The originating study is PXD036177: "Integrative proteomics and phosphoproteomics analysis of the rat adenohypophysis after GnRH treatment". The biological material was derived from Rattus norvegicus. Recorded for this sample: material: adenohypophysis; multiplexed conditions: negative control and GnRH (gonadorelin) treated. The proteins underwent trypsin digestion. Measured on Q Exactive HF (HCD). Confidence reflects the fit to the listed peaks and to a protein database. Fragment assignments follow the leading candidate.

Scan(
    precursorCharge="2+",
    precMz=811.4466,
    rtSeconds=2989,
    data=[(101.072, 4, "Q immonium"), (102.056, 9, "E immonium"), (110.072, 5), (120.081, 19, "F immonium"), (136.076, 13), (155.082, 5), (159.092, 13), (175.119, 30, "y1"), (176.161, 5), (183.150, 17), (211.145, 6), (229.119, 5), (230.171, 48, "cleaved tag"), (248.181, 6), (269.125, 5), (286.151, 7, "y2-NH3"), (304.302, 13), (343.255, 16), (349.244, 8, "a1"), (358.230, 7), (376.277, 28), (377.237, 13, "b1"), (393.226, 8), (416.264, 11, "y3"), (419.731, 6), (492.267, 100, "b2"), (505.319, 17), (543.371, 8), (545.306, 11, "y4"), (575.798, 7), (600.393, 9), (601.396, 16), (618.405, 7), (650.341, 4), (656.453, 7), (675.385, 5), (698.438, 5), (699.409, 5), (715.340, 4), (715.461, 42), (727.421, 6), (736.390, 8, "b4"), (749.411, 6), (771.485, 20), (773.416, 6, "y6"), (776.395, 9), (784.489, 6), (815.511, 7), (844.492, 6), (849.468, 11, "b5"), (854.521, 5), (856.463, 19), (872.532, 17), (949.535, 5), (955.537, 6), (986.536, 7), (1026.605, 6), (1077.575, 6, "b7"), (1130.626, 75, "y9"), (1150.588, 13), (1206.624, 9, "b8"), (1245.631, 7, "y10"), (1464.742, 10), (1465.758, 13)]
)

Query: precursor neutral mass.
1620.879 Da, where the mass equals 2 times (m/z − 1.00728).

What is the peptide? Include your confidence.
[+229.1629]-FDPFIVEEIQR
ID confidence: high

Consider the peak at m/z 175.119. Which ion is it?
mz=175.119; ion=y1; description=the last residue (R), charge 1+

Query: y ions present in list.
y1, y3, y4, y6, y9 and y10.